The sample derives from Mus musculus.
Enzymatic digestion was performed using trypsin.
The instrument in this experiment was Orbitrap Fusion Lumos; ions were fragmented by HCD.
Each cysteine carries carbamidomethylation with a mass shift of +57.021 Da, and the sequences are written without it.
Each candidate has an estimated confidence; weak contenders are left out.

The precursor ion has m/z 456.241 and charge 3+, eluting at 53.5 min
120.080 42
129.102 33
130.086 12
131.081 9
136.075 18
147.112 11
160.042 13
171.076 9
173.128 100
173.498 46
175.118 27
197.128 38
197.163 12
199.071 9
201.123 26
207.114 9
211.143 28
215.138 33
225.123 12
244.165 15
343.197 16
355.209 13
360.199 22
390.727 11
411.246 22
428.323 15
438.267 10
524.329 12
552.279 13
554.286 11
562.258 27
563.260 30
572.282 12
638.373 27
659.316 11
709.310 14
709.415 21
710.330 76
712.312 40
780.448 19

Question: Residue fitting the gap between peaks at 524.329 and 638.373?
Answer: Peak-to-peak difference 114.044; matches asparagine (N), residue mass 114.043.

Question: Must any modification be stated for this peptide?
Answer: Negative.

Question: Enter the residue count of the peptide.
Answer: Peptide length = 12 residues.

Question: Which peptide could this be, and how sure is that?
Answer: ELENTAANLHVR
P(correct): 0.99
Lower-ranked matches: none found

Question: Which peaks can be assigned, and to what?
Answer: 175.118 = y1+, 215.138 = a2+, 225.123 = b2-H2O+, 355.209 = y6++, 390.727 = y7++, 411.246 = y3+, 524.329 = y4+, 638.373 = y5+, 709.415 = y6+, 712.312 = b7-NH3+, 780.448 = y7+

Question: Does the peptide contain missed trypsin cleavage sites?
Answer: Missed cleavages: none.

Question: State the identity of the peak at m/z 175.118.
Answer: Peak m/z 175.118 -> y1+: the last residue (R), charge 1+.

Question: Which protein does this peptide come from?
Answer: Secretory carrier-associated membrane protein (Scamp2, Q3TU28), residues 105 to 116.

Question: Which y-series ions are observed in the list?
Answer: y1, y3, y4, y5, y6 and y7.